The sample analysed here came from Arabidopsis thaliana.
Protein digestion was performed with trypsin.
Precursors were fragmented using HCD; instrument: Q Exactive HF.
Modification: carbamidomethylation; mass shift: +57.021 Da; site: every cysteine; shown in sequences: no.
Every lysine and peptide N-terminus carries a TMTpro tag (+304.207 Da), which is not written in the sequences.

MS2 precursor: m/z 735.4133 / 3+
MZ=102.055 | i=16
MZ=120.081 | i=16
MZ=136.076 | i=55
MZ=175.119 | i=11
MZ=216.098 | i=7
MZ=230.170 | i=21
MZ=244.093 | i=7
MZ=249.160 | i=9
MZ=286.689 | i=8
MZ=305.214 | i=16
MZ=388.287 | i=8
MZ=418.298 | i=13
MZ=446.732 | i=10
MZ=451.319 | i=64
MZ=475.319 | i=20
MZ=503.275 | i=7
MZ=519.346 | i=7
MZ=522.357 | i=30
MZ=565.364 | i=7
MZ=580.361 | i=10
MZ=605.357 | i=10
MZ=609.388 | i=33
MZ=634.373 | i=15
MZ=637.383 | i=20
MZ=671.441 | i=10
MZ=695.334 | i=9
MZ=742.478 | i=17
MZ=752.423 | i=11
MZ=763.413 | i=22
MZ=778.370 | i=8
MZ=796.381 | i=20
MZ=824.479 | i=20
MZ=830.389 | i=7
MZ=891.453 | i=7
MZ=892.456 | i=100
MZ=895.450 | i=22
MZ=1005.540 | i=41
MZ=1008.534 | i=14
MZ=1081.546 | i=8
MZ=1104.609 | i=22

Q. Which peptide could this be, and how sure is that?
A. {"LTDEEIVYISQSAK": "99%"}

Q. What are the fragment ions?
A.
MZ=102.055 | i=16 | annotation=E immonium
MZ=120.081 | i=16 | annotation=?
MZ=136.076 | i=55 | annotation=Y immonium
MZ=175.119 | i=11 | annotation=?
MZ=216.098 | i=7 | annotation=int SQ
MZ=230.170 | i=21 | annotation=?
MZ=244.093 | i=7 | annotation=?
MZ=249.160 | i=9 | annotation=?
MZ=286.689 | i=8 | annotation=?
MZ=305.214 | i=16 | annotation=intact tag
MZ=388.287 | i=8 | annotation=?
MZ=418.298 | i=13 | annotation=b1
MZ=446.732 | i=10 | annotation=?
MZ=451.319 | i=64 | annotation=y1
MZ=475.319 | i=20 | annotation=?
MZ=503.275 | i=7 | annotation=?
MZ=519.346 | i=7 | annotation=b2
MZ=522.357 | i=30 | annotation=y2
MZ=565.364 | i=7 | annotation=?
MZ=580.361 | i=10 | annotation=?
MZ=605.357 | i=10 | annotation=?
MZ=609.388 | i=33 | annotation=y3
MZ=634.373 | i=15 | annotation=b3
MZ=637.383 | i=20 | annotation=?
MZ=671.441 | i=10 | annotation=?
MZ=695.334 | i=9 | annotation=?
MZ=742.478 | i=17 | annotation=?
MZ=752.423 | i=11 | annotation=?
MZ=763.413 | i=22 | annotation=b4
MZ=778.370 | i=8 | annotation=?
MZ=796.381 | i=20 | annotation=?
MZ=824.479 | i=20 | annotation=y5
MZ=830.389 | i=7 | annotation=?
MZ=891.453 | i=7 | annotation=?
MZ=892.456 | i=100 | annotation=b5
MZ=895.450 | i=22 | annotation=?
MZ=1005.540 | i=41 | annotation=b6
MZ=1008.534 | i=14 | annotation=?
MZ=1081.546 | i=8 | annotation=?
MZ=1104.609 | i=22 | annotation=b7